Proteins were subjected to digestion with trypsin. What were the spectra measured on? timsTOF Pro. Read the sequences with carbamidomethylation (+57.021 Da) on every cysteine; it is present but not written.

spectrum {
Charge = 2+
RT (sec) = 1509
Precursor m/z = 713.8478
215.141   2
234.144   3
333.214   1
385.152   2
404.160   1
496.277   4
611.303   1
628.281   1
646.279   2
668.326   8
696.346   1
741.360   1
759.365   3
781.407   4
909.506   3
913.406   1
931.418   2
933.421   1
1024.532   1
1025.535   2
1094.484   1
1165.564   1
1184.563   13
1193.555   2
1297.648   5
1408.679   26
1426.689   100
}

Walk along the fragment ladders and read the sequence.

A precursor at m/z 713.8478 with charge 2+ means a neutral mass of 1425.681 Da.

y fragments, read from the C-terminus, starting with one water and one proton (19.018):
y2 234.144: +215.126 = perhaps K + S (order unknown)
y3 333.214: +99.070 = V
y4 496.277: +163.063 = Y
y5 611.303: +115.026 = D
y6 668.326: +57.023 = G
y7 781.407: +113.081 = L/I
y8 909.506: +128.099 = K
y9 1024.532: +115.026 = D
y10 1184.563: +160.031 = C(+57.02)
y11 1297.648: +113.085 = L/I
MH+ - last y ion: 129.04 = E

b ions in order from the N-terminus, measured from a proton (1.007):
b(n) 759.365: +758.358 = a gap (residues unknown)
b(n) 931.418: +172.053 = perhaps D + G (order unknown)
b(n) 1094.484: +163.066 = Y
b(n) 1193.555: +99.071 = V
Remaining mass between the last b ion and MH+ - H2O: 215.12 = perhaps K + S (order unknown)

Together the steps give ELCDKLGDYV(215.126 Da), with each open stretch written as its mass. L stands for leucine or isoleucine, which have the same mass.

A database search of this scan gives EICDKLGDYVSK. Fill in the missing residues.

215.126 = SK (calculated 215.127)
Whole peptide: calculated 1425.681 Da, measured 1425.681.

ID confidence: 0.99
Labelled peaks: 215.141 -> a2; 234.144 -> y2; 333.214 -> y3; 385.152 -> b3-H2O; 404.160 -> int(CDK); 496.277 -> y4; 611.303 -> y5; 628.281 -> b5-H2O; 668.326 -> y6; 741.360 -> b6-H2O; 759.365 -> b6; 781.407 -> y7; 909.506 -> y8; 913.406 -> b8-H2O; 931.418 -> b8; 1024.532 -> y9; 1094.484 -> b9; 1165.564 -> a10; 1184.563 -> y10; 1193.555 -> b10; 1297.648 -> y11; 1426.689 -> p